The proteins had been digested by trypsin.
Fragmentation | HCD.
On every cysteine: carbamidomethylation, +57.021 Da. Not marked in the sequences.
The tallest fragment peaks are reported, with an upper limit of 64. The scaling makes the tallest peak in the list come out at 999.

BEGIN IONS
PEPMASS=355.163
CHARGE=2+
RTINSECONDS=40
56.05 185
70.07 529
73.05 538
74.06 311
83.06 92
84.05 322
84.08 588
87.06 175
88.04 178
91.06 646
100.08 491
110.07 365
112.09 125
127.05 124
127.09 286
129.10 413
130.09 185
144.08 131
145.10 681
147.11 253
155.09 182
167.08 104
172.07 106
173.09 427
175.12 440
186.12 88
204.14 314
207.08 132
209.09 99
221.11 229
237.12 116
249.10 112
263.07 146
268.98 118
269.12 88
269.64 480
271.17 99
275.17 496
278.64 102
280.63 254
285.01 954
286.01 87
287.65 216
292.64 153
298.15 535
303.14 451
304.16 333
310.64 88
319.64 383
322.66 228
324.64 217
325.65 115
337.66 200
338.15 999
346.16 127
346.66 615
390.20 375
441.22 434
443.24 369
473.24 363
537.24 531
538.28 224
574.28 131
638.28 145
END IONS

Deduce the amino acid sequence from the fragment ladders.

With m/z 355.163 and charge 2+, the precursor has a neutral mass of 708.311 Da.

y series, read from the C-terminus, beginning at water plus a proton (19.018):
y1 147.11: +128.09 = K
y2 204.14: +57.03 = G
y3 275.17: +71.03 = A
y4 390.20: +115.03 = D
y5 537.24: +147.04 = M(+15.99)
y6 638.28: +101.04 = T
Intact peptide (MH+) less the final y ion: 71.04 = A

The peptide matched here is ATM[Oxidation]DAGK; its mass is calculated as 708.311 Da.

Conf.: 99%
Identified fragments: imm T = 74.06, imm K-NH3 = 84.08, imm D = 88.04, y1-H2O = 129.10, y1-NH3 = 130.09, a2 = 145.10, y1 = 147.11, b2 = 173.09, y2-H2O = 186.12, y2 = 204.14, y5-CH4SO^2+ = 237.12, y5^2+ = 269.12, y3 = 275.17, y6-CH4SO^2+ = 287.65, y6-H2O^2+ = 310.64, y6^2+ = 319.64, parent-H2O^2+ = 346.16, y4 = 390.20, y5-CH4SO = 473.24, y5 = 537.24, y6-CH4SO = 574.28, y6 = 638.28